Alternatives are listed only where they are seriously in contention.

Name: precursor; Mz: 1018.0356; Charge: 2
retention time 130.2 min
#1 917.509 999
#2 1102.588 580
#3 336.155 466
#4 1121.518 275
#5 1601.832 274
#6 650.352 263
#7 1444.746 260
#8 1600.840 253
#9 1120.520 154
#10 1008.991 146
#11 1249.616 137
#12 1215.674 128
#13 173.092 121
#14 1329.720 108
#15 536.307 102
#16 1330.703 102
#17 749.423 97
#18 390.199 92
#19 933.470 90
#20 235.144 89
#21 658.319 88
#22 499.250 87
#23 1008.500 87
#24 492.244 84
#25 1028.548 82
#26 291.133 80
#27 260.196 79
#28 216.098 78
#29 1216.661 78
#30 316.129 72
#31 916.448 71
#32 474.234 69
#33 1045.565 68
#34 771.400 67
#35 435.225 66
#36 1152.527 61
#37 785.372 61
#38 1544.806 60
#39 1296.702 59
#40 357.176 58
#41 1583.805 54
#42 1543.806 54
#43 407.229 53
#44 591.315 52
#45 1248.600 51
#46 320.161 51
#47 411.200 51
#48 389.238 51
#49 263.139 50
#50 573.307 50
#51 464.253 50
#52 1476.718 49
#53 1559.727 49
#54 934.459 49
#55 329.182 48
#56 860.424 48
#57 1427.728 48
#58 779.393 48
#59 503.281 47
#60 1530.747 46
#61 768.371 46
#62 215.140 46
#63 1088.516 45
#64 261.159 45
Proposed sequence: TAYVGVDNLGQPAVNFELK
ID confidence: highly likely, 90%
Runners-up: none found
Modifications: none | Molecular formula: C92H143N23O29 | Calculated monoisotopic mass: 2034.0422 Da | Error: +7.1 ppm | Bond coverage: 15 of 18 | Precursor neutral mass: 2034.057 Da
Matched peaks: b2 (173.09), int(YV-CO) (235.14), y2 (260.20), int(YV) (263.14), int(YVG) (320.16), b3 (336.16), y3 (389.24), a4 (407.23), b4 (435.23), a5 (464.25), b5-H2O (474.23), b5 (492.24), y4 (536.31), b6-H2O (573.31), b6 (591.32), y5 (650.35), int(PAVNFE) (658.32), y6 (749.42), b9-NH3 (916.45), y8 (917.51), b9 (933.47), y9-NH3 (1028.55), y9 (1045.57), y10 (1102.59), y11 (1215.67), y12 (1329.72), y13-NH3 (1427.73), y13 (1444.75), y14 (1543.81), y14 13C (1544.81), y15-NH3 (1583.81), y15 (1600.84), y15 13C (1601.83)

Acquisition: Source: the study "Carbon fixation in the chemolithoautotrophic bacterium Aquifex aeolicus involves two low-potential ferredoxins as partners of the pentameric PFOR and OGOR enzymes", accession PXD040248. Taxonomy: Aquifex aeolicus. Sample conditions: strain: VF5; material: cells; medium: SME mineral medium with thiosulfate under H2/CO2; time: late exponential phase; extract: total protein extract (5% SDS), S-Trap digestion. The sample was digested using trypsin. Mass spectrometer Q Exactive, fragmentation HCD.